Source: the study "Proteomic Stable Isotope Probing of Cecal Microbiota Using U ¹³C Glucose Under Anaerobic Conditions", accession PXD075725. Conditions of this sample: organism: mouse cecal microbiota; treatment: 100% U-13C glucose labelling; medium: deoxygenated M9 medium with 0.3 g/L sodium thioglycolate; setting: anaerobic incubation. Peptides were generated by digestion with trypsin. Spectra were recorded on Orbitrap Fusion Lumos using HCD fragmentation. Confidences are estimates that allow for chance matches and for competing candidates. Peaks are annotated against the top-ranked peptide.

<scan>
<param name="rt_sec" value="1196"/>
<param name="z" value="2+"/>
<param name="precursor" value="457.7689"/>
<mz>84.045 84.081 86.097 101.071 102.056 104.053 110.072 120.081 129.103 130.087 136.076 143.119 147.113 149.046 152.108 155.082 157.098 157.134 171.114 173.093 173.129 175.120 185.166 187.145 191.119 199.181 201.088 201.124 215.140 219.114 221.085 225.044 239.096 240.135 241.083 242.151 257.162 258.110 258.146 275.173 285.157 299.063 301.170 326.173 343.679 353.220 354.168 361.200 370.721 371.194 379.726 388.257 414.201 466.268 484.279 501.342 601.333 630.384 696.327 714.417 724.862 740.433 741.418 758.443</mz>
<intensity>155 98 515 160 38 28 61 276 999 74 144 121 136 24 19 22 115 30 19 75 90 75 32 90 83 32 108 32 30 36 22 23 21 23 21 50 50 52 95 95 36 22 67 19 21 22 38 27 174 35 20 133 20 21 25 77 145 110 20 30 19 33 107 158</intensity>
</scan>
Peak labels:
ion	m/z
y1 +K	147.113
y2 +Q	275.173
y3 +L	388.257
y4 +L	501.342
y5 +E	630.384
b3 +NGL	285.157
b4 +E	414.201
y1-H2O	129.103
y1-NH3	130.087
y2-NH3	258.146
a3	257.162
internal ELLQ	484.279
immonium E-H2O	84.045
immonium K-NH3	84.081
immonium L/I	86.097
immonium Q	101.071
immonium E	102.056
Peptide: NGLELLQK, toss-up or NGIELIQK, toss-up
Precursor neutral mass: 913.523 Da